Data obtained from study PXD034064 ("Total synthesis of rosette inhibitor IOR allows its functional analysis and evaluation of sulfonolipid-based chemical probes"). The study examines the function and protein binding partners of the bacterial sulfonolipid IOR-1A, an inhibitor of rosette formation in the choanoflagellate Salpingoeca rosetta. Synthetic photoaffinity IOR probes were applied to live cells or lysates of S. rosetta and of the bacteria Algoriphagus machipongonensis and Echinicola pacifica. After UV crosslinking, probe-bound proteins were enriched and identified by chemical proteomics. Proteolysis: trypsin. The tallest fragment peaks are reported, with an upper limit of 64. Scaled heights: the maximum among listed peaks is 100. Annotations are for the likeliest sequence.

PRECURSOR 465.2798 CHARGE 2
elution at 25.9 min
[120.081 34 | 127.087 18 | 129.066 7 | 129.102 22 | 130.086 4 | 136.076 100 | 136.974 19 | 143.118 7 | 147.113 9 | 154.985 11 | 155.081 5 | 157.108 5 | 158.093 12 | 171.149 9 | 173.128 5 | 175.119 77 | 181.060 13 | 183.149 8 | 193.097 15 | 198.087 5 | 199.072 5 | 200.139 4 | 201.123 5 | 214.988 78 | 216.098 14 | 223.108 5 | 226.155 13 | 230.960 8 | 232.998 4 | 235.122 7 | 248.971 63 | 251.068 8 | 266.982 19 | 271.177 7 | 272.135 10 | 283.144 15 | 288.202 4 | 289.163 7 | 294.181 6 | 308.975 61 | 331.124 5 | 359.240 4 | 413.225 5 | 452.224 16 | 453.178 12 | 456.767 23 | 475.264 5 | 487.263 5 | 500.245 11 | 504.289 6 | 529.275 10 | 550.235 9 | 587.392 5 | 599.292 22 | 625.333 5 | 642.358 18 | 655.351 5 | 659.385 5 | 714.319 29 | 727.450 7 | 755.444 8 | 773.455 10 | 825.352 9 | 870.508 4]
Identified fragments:
* 175.119 = y1
* 456.767 = precursor-NH3²⁺
* 642.358 = b6
* 158.093 = y1-NH3
* 529.275 = b5
* 773.455 = y7
* 755.444 = b7
* 727.450 = a7
* 271.177 = y2-NH3
* 157.108 = y1-H2O
* 625.333 = b6-NH3
* 587.392 = y5
* 288.202 = y2
Putative peptide: RGESVLLR - firm, 98%
Formula: C39H72N14O12
Intensity explained: 20%
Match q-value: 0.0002
Protein: Poly [ADP-ribose] polymerase (PTSG_06805, F2UEV0)
Precursor neutral mass: 928.545 Da